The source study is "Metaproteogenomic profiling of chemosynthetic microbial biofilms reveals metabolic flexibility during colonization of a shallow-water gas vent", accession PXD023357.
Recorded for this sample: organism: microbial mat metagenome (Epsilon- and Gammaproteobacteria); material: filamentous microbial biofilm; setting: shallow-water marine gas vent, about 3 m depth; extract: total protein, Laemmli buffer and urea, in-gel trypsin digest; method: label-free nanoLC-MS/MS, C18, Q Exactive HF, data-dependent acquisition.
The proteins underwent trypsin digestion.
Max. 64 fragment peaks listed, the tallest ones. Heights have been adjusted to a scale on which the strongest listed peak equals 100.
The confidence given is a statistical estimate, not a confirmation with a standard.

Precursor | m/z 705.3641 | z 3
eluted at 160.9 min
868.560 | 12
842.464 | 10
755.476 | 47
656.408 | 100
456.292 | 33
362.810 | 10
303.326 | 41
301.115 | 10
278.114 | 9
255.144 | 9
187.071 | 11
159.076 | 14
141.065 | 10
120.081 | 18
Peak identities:
y4	456.292
y6 +SI	656.408
y7 +V	755.476
y8 +L	868.560
b2 +GE	187.071
b3 +N	301.115
y2-NH3	255.144
a2	159.076
int YN	278.114
F immonium	120.081
Sequence: GENMYNFFDKLVSIALPR - fairly confident, 90%
Formula: C97H148N24O27S
Calculated monoisotopic mass: 2113.0666 Da
Precursor mass error: +1.8 ppm
Matched intensity: 79%
Cleavages seen: 6 of 17
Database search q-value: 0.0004
Precursor neutral mass: 2113.070 Da
Order taken from the database: G1-E2, M4-K10, S13-I14, A15-R18